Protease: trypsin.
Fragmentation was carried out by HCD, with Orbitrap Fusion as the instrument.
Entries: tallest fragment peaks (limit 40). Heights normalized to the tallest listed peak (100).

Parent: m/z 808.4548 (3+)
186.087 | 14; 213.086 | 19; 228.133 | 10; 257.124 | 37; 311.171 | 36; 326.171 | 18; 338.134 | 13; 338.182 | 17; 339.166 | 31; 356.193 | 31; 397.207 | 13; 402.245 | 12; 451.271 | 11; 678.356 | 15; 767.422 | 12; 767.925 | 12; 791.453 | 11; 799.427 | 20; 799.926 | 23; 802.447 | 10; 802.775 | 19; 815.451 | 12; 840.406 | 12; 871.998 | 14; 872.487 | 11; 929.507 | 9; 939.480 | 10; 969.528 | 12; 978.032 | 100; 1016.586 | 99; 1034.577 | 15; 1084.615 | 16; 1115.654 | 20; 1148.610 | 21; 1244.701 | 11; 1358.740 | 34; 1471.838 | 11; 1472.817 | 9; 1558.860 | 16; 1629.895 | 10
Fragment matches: y4 (402.245); y6 +FE (678.356); y9 +PKI (1016.586); y10 +V (1115.654); y11 +E (1244.701); y12 +N (1358.740); y13 +L (1471.838); y14 +S (1558.860); y15 +A (1629.895); y15^2 (815.451); y16^2 +I (871.998); y17^2 +D (929.507); y18^2 +P (978.032); y19^2 +I (1034.577); b2 +QG (186.087); b3 +A (257.124); b4 +V (356.193); y18-NH3^2 (969.528); b4-H2O (338.182); b4-NH3 (339.166); p-H2O^3 (802.447); p-NH3^3 (802.775); internal-PD (213.086); internal-LN (228.133); internal-IPD (326.171); internal-PDIA (397.207)
ID: QGAVIPDIASLNEVPKIFEGLGR (0.99)
PTMs: none
Chemical formula: C109H179N29O33
Precursor mass error: +8.5 ppm
Intensity explained: 74%
Order not fixed by the main ion series: Q1-G2, P15-I17, F18-E19, G20-R23